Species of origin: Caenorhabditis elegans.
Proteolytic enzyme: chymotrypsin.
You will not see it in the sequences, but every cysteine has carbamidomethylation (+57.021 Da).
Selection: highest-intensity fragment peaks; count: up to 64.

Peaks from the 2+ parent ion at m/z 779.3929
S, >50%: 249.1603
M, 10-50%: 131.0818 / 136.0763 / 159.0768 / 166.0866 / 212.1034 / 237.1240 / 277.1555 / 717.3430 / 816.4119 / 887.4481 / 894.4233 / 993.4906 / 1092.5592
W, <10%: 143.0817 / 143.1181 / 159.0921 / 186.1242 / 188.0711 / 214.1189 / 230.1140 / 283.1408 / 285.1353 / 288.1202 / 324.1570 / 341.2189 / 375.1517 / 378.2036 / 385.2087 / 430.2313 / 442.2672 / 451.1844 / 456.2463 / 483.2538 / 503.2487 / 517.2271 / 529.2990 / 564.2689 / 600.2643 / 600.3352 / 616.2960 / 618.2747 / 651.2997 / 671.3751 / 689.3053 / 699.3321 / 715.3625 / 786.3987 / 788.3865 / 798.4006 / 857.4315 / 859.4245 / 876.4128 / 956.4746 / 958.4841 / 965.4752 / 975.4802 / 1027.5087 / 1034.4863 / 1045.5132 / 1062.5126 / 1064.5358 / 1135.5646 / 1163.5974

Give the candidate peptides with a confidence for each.
YITGESKDVVAASAF, probability 0.99

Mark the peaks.
166.0866 (y1), 237.1240 (y2), 324.1570 (y3), 277.1555 (b2), 378.2036 (b3), 564.2689 (b5), 651.2997 (b6), 894.4233 (b8), 993.4906 (b9), 1092.5592 (b10), 1163.5974 (b11), 876.4128 (b8-H2O), 975.4802 (b9-H2O), 249.1603 (a2), 131.0818 (internal TG-CO), 143.0817 (internal AA), 159.0768 (internal TG), 212.1034 (internal AAS-H2O), 230.1140 (internal AAS), 288.1202 (internal TGE), 341.2189 (internal VVAA), 375.1517 (internal TGES), 385.2087 (internal DVVA), 430.2313 (internal SKDV), 442.2672 (internal KDVV), 136.0763 (immonium Y)

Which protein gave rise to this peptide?
Heat shock protein 90 (hsp-90, Q18688), residues 463 to 477.

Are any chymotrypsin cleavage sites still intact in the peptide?
Cleavage was missed after Y1, for a total of 1.